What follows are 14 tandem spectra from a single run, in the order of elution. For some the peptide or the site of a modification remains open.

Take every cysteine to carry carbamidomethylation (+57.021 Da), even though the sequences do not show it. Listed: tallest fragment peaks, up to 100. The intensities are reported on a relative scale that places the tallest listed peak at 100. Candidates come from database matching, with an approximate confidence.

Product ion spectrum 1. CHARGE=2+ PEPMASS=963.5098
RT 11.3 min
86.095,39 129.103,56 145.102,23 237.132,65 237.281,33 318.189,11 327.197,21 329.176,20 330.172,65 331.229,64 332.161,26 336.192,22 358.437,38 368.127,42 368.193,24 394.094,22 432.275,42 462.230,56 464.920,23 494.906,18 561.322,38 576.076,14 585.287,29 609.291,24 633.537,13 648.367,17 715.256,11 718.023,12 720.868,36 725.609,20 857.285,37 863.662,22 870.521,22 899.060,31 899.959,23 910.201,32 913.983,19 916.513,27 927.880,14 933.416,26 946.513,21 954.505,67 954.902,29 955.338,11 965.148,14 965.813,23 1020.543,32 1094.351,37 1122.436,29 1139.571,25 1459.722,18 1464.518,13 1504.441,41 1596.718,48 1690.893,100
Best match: HVVQSLSTQQEKETIAK (confidence 90%)
Peak annotations:
  1690.893 b15-H2O
  954.505 precursor-H2O++
  237.132 b2
  331.229 y3
  432.275 y4
  86.095 immonium L/I
  561.322 y5
  327.197 internal-VVQ
  946.513 y8
  329.176 internal-QSL
  318.189 b3-H2O

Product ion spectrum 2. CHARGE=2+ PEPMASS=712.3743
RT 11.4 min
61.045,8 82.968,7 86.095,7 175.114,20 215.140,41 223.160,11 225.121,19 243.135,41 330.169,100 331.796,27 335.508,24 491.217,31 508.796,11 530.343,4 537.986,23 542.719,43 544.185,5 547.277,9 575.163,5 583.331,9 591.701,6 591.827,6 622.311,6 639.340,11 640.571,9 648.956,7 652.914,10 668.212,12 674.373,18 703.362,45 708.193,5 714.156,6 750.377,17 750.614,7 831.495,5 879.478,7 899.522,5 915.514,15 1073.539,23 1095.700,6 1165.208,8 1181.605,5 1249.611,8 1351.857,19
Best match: EIEHLQKEIER (confidence 90%)
Peak annotations:
  703.362 precursor-H2O++
  215.140 a2
  243.135 b2
  491.217 b4-H2O
  175.114 y1
  225.121 b2-H2O
  674.373 y5
  750.377 b6
  915.514 y7
  639.340 y10-NH3++
  1249.611 b10
  86.095 immonium L/I
  622.311 b5
  1181.605 y9

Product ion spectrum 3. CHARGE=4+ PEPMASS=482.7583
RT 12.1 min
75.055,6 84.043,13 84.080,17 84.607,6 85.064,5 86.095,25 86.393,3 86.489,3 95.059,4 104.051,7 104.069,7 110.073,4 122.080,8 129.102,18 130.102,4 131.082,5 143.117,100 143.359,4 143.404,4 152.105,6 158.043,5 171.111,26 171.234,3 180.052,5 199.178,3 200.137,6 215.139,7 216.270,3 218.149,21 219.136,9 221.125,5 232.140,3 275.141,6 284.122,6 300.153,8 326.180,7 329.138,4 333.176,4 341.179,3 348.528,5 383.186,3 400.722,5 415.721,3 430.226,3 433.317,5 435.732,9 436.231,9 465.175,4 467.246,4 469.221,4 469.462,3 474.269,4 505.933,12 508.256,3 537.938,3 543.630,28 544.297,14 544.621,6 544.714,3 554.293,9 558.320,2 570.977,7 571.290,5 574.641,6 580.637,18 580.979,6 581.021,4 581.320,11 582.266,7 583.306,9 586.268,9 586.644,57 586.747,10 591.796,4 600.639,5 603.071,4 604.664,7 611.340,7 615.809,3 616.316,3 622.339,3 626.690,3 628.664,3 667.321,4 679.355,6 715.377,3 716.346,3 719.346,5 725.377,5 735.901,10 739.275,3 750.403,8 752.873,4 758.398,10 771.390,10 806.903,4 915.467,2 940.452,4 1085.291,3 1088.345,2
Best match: GIEIGTKGEKDIEKPDAK (confidence 99%)
Peak annotations:
  143.117 a2
  586.644 y16+++
  543.630 y15+++
  171.111 b2
  86.095 immonium L/I
  218.149 y2
  129.102 y1-H2O
  84.080 immonium K-NH3
  84.043 immonium E-H2O
  505.933 y14+++
  758.398 y14++
  300.153 b3
  679.355 y12++
  284.122 internal-PDA
  200.137 y2-H2O
  348.528 y9+++
  400.722 y7++
  333.176 y3
  341.179 internal-KPD
  430.226 y4
  558.320 y5
  915.467 y8

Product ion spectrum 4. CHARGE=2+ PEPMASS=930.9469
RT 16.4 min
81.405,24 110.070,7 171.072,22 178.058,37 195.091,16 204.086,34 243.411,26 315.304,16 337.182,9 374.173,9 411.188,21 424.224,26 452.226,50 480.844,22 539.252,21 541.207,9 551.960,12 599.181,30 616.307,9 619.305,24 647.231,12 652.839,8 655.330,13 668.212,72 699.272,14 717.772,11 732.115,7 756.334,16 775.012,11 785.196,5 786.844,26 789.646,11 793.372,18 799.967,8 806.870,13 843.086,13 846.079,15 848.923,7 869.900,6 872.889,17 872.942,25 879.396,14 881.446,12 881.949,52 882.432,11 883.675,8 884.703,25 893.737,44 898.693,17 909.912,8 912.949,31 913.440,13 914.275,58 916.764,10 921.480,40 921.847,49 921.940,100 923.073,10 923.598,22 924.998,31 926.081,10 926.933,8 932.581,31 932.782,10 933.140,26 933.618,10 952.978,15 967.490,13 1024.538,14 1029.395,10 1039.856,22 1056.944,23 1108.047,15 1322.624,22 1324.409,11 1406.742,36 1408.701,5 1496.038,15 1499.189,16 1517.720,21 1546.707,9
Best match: EKGHSPEEIYQMGLSR (confidence 90%)
Peak annotations:
  921.940 precursor-H2O++
  452.226 b4
  424.224 a4
  1322.624 y11
  539.252 b5
  793.372 y14-H2O++
  967.490 y8
  1546.707 y13
  110.070 immonium H

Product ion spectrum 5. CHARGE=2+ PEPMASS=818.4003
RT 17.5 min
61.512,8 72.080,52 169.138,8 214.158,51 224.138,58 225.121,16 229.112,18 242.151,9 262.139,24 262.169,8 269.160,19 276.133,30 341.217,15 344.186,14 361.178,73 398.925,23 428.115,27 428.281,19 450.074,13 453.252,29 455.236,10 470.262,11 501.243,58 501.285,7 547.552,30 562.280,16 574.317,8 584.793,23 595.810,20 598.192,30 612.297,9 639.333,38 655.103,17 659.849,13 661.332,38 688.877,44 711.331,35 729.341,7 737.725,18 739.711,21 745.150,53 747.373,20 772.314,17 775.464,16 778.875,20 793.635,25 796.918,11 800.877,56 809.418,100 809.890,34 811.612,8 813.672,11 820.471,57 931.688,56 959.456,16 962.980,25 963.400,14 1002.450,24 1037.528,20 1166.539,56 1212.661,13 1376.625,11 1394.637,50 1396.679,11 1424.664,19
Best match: QLVEEFQTSGGVGER (confidence 90%)
Peak annotations:
  361.178 y3
  224.138 b2-H2O
  1166.539 y11
  72.080 immonium V
  214.158 a2
  1394.637 y13
  661.332 y7
  809.890 precursor-NH3++
  225.121 b2-NH3
  341.217 b3
  1376.625 y13-H2O
  470.262 b4
  242.151 b2
  729.341 b6-NH3

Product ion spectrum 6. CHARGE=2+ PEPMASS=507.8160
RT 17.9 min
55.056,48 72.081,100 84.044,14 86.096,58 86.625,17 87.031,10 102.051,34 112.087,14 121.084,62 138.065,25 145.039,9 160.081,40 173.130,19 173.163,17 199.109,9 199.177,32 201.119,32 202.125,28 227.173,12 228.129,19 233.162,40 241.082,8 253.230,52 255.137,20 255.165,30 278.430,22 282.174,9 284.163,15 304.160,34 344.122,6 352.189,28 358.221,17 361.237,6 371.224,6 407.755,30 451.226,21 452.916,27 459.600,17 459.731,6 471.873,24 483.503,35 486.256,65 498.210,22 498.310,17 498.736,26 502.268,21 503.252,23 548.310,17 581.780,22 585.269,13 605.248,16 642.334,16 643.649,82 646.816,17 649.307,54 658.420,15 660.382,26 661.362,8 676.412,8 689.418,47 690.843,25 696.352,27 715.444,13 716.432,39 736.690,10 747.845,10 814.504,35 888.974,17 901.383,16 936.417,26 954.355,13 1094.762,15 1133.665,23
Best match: SLVGEIIKR (confidence 90%)
Peak annotations:
  72.081 immonium V
  486.256 b5
  86.096 immonium L/I
  814.504 y7
  201.119 b2
  407.755 y7++
  173.130 a2
  358.221 y6++
  658.420 y5
  84.044 immonium E-H2O
  112.087 immonium R-NH3
  715.444 y6
  282.174 b3-H2O

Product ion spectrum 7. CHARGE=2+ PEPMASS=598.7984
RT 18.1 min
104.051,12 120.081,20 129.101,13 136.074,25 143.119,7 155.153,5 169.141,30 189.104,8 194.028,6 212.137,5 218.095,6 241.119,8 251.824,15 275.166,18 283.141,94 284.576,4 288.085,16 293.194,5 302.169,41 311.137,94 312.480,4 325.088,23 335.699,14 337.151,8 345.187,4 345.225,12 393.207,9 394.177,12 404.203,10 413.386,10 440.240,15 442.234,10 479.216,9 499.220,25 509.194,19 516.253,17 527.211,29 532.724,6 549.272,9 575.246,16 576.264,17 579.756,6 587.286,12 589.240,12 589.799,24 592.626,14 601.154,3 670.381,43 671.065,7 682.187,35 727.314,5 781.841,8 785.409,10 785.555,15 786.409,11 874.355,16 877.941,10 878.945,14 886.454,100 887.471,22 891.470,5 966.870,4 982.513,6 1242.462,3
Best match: FYTDPVEAVR (confidence 90%)
Peak annotations:
  886.454 y8
  311.137 b2
  283.141 a2
  670.381 y6
  527.211 b4
  136.074 immonium Y
  589.799 precursor-H2O++
  120.081 immonium F
  509.194 b4-H2O
  516.253 y9-H2O++
  335.699 y6++
  345.225 y3
  394.177 b3-H2O
  785.409 y7
  393.207 y7++

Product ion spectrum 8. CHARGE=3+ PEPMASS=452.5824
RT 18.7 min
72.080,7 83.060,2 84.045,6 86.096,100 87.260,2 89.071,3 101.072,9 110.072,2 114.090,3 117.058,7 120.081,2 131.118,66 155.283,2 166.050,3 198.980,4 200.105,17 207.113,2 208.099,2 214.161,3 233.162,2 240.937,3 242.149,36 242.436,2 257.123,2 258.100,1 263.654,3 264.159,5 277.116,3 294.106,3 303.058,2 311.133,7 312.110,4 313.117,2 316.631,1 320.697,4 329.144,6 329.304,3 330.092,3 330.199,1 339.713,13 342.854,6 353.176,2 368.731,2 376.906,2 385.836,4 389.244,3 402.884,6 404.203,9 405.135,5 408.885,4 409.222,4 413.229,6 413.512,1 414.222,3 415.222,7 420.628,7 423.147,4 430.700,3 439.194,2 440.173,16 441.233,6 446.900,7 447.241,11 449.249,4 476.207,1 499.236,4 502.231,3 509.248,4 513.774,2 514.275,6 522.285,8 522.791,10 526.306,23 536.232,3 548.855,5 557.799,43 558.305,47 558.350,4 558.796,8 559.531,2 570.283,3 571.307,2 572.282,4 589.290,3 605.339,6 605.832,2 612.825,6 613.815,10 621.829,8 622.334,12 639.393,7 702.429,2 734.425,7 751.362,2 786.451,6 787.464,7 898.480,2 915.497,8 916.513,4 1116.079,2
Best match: LQAQEFILHTR (confidence 99%)
Peak annotations:
  86.096 immonium L/I
  558.305 y9++ 13C
  557.799 y9++
  242.149 b2
  526.306 y4
  622.334 y10++ 13C
  522.791 y8++ 13C
  621.829 y10++
  522.285 y8++
  915.497 y7
  311.133 internal-AQE-H2O
  639.393 y5
  446.900 precursor-NH3+++
  612.825 y10-H2O++
  413.229 y3
  786.451 y6
  329.144 internal-AQE
  84.045 immonium E-H2O
  449.249 y7-H2O++
  570.283 b5
  263.654 y4++
  207.113 y3++
  513.774 y8-NH3++
  120.081 immonium F
  110.072 immonium H
  898.480 y7-NH3
  476.207 internal-AQEF

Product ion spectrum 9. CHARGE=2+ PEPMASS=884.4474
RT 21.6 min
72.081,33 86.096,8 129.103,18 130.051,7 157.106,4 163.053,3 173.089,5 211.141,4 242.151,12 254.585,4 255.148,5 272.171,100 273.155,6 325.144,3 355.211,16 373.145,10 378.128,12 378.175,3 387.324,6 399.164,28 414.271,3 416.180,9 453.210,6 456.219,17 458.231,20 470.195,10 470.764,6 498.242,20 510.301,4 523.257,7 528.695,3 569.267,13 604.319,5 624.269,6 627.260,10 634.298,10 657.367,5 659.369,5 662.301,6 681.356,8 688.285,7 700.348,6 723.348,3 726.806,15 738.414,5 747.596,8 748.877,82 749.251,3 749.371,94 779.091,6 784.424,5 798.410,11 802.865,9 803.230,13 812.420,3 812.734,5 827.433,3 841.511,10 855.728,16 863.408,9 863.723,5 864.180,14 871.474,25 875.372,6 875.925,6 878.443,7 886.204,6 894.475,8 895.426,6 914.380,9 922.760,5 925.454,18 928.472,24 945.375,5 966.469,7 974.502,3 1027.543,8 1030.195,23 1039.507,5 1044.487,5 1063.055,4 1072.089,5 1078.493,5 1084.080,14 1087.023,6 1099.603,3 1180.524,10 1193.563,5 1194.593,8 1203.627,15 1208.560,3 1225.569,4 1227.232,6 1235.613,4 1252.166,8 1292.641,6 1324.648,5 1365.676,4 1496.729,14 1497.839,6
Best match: ATVPWDAVGSQVVADPR (confidence 99%)
Peak annotations:
  272.171 y2
  748.877 y14++
  72.081 immonium V
  399.164 internal-PWD
  871.474 y8
  928.472 y9
  458.231 y4
  1496.729 b15
  569.267 internal-PWDAV
  798.410 y15++
  1194.593 b12-NH3
  1027.543 y10
  966.469 b10-H2O
  700.348 y13++
  1292.641 b13-H2O
  875.925 precursor-NH3++
  173.089 b2
  255.148 y2-NH3
  784.424 y7
  157.106 y1-H2O
  723.348 b7-H2O

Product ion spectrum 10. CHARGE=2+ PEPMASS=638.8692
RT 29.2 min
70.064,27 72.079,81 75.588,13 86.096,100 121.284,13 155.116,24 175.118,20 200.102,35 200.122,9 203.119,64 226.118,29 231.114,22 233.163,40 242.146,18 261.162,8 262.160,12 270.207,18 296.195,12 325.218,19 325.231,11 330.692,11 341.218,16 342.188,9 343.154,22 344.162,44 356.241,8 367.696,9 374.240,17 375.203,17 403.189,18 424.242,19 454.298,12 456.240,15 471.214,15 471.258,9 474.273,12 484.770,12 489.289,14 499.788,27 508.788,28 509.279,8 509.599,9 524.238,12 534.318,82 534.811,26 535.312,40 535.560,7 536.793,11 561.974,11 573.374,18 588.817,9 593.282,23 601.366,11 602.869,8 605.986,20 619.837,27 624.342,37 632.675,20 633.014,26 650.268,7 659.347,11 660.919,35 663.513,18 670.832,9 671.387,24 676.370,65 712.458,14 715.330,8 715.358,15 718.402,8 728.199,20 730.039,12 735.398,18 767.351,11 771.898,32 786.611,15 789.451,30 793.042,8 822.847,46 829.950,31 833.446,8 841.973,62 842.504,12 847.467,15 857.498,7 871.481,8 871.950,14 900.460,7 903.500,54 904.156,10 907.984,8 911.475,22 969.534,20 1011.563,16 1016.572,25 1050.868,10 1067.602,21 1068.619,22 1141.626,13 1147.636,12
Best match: FILNLPAFSVR (confidence 99%)
Peak annotations:
  86.096 immonium L/I
  72.079 immonium V
  676.370 y6
  903.500 y8
  233.163 a2
  789.451 y7
  508.788 y9++
  499.788 y9-H2O++
  70.064 immonium P
  1016.572 y9
  175.118 y1
  573.374 a5
  374.240 b3
  341.218 internal-ILN
  454.298 internal-ILNL
  601.366 b5
  659.347 y6-NH3
  471.258 b4-NH3
  261.162 b2

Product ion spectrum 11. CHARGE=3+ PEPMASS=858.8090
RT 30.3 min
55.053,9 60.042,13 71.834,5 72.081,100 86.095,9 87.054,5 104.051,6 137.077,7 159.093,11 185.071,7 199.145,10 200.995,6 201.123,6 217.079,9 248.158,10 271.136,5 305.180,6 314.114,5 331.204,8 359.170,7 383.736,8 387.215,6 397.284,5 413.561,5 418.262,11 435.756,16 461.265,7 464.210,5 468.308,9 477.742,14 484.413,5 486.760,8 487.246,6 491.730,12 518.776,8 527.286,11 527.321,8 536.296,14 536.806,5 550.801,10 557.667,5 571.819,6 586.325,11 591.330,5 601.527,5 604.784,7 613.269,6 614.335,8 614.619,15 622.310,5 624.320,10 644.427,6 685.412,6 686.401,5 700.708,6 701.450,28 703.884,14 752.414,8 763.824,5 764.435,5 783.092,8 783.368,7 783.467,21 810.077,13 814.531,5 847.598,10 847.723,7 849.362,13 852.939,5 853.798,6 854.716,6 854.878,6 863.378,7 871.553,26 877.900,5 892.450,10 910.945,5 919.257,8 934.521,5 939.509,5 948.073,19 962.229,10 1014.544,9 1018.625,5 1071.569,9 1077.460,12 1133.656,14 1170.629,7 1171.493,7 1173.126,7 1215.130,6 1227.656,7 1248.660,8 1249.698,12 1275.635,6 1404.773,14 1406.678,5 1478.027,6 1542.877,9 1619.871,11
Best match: VRDLTVVSSNVGVDDFGLGLLLGTK (confidence 99%)
Peak annotations:
  72.081 immonium V
  701.450 y7
  871.553 y9
  783.467 b7
  435.756 b8++
  1404.773 y14
  1133.656 y11
  536.296 b10++
  418.262 y4
  527.286 b10-H2O++
  248.158 y2
  86.095 immonium L/I
  1071.569 b10
  614.335 b12++
  752.414 y15++
  1248.660 y12
  1170.629 b11
  1227.656 b12
  644.427 y6
  201.123 y4-NH3++
  305.180 y3
  87.054 immonium N
  271.136 internal-NVG
  814.531 y8
  939.509 b9-H2O
  1018.625 y10

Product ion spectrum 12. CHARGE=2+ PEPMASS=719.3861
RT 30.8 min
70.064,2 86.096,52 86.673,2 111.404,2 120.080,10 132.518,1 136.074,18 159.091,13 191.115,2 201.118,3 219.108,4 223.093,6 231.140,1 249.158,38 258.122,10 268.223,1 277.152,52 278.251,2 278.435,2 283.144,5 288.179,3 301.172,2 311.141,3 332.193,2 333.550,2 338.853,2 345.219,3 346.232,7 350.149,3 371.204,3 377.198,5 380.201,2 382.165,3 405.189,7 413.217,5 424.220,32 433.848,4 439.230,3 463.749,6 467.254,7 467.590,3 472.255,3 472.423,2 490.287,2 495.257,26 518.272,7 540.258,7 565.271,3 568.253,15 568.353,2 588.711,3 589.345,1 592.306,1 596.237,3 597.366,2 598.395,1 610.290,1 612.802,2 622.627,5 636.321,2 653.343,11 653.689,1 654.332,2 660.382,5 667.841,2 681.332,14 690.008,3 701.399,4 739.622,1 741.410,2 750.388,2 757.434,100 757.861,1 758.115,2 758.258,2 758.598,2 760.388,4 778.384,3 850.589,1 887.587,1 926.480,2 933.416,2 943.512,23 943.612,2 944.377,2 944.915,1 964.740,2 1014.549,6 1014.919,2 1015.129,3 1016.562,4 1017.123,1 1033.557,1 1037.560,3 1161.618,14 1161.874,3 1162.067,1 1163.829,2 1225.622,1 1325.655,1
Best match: IYFAWPAMLAVR (confidence 99%)
Peak annotations:
  757.434 y7
  86.096 immonium L/I
  277.152 b2
  249.158 a2
  424.220 b3
  495.257 b4
  943.512 y8
  136.074 immonium Y
  568.253 internal-YFAW
  681.332 b5
  1161.618 y10
  159.091 immonium W
  653.343 a5
  120.080 immonium F
  258.122 internal-AW
  405.189 internal-FAW
  1014.549 y9
  463.749 y8-NH3++
  413.217 internal-PAML
  660.382 y6
  472.255 y8++
  778.384 b6
  345.219 y3
  750.388 a6
  70.064 immonium P
  654.332 y11-NH3++
  926.480 y8-NH3
  589.345 y5

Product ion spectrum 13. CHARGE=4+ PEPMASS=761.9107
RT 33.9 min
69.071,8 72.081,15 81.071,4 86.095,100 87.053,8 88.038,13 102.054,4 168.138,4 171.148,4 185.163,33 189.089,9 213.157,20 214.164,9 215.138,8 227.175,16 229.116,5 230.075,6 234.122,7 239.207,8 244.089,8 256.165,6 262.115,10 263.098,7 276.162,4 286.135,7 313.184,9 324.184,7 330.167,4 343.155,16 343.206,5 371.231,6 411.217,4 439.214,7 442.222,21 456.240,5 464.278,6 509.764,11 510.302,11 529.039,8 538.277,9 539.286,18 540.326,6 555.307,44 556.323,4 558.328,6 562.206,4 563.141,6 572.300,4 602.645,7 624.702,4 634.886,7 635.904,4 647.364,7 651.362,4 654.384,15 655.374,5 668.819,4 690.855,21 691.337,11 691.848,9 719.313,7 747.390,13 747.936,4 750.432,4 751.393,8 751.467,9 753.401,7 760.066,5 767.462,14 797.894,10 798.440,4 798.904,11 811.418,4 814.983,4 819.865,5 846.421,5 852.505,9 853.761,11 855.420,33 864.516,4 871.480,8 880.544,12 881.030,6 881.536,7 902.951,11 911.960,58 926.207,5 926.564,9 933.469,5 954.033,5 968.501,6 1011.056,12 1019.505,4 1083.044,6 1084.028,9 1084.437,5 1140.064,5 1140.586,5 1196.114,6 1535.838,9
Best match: IVENVVLIDNILDTIFSQAHYHVHVR (confidence 99%)
Peak annotations:
  86.095 immonium L/I
  911.960 y15++
  555.307 b5
  855.420 y14++
  185.163 a2
  690.855 y11++
  442.222 internal-VENV
  213.157 b2
  343.155 internal-VEN
  227.175 internal-LI
  654.384 b6
  72.081 immonium V
  767.462 b7
  88.038 immonium D
  747.390 y12++
  880.544 b8
  902.951 y15-H2O++
  510.302 y4
  509.764 y8++
  797.894 y13++
  313.184 internal-NVV
  538.277 b5-NH3
  244.089 internal-EN
  215.138 internal-TI
  87.053 immonium N
  647.364 y5
  324.184 y5++
  439.214 b4-NH3
  968.501 y16++
  1196.114 y20++
  1083.044 y18++
  230.075 internal-DN
  456.240 b4
  846.421 y14-H2O++
  229.116 internal-VE
  760.066 y19+++
  750.432 b7-NH3
  102.054 immonium E

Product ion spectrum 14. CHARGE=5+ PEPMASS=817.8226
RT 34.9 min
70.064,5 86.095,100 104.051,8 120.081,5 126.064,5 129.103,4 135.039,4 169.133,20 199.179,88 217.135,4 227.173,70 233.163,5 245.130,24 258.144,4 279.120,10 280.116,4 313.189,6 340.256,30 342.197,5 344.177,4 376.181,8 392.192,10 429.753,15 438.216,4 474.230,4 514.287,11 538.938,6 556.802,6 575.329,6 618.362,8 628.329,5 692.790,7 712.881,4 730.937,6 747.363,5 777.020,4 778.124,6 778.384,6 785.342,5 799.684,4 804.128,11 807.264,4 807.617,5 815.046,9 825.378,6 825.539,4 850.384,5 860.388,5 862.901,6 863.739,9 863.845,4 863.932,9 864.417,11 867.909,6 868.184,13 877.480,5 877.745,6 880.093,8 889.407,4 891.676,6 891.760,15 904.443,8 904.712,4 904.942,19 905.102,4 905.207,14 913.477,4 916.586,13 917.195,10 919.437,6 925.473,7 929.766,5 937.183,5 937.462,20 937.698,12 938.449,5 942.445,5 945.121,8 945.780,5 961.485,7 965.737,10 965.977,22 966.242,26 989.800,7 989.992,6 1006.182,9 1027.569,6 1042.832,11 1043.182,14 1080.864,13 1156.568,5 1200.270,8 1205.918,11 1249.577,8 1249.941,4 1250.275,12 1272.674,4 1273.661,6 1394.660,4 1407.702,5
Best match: ILLMFLDICTELSKLCQHFEALHSGTPVTNNLLEK (confidence 60%)
Peak annotations:
  86.095 immonium L/I
  199.179 a2
  227.173 b2
  340.256 b3
  1042.832 y27+++
  514.287 y9++
  618.362 b5
  104.051 immonium M
  376.181 internal-FLD
  1027.569 y9
  70.064 immonium P
  628.329 y12-NH3++
  1156.568 y30+++
  120.081 immonium F
  342.197 internal-LDI
  1272.674 y12
  344.177 internal-TEL
  258.144 y2-H2O

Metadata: Sample from Equus caballus. Split-sample study of stallion ejaculates: each ejaculate from 10 stallions was analysed as fresh spermatozoa and, from a second aliquot, as frozen-thawed spermatozoa. Label-free proteomics was used to find proteins that discriminate fresh from cryopreserved sperm and relate to motility. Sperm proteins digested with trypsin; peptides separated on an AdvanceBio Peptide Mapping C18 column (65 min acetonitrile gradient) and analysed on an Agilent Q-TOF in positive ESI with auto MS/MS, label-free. Recorded for this sample: material: spermatozoa; method: reversed-phase UHPLC, positive ESI, Q-TOF, auto MS/MS, label-free. Protease for the digest: trypsin. Dissociation method: CID.